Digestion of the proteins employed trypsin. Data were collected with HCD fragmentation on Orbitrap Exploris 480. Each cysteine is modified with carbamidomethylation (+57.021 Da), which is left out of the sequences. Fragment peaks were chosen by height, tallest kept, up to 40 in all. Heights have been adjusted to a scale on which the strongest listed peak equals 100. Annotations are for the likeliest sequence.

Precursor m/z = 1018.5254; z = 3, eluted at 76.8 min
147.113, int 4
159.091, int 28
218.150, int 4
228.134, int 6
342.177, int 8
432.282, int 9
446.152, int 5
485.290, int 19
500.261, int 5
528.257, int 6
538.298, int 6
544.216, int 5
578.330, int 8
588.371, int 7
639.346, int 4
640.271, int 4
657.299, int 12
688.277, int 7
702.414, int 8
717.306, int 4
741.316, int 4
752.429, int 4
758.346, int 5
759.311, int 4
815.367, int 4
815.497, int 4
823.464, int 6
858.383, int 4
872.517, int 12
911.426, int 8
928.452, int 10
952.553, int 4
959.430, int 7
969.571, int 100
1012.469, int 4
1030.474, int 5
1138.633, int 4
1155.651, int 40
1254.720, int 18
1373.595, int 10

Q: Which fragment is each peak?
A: 147.11 (y1), 218.15 (y2), 432.28 (y4), 588.37 (y6), 702.41 (y7), 815.50 (y8), 872.52 (y9), 969.57 (y10), 485.29 (y10^2), 1155.65 (y11), 578.33 (y11^2), 1254.72 (y12), 228.13 (b2), 342.18 (b3), 528.26 (b4), 657.30 (b5), 758.35 (b6), 815.37 (b7), 928.45 (b8), 1373.60 (b12), 952.55 (y10-NH3), 1138.63 (y11-NH3), 640.27 (b5-NH3), 741.32 (b6-NH3), 911.43 (b8-NH3), 1012.47 (b9-NH3), 500.26 (a4), 446.15 (internal-TNDD), 538.30 (internal-PGLNGV), 544.22 (internal-NNWE), 159.09 (Imm-W)

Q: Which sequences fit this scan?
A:
1. INNWETGLTNDDLEAIVWPGLNGVTLAK: high, 99%

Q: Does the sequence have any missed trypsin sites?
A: Zero missed sites.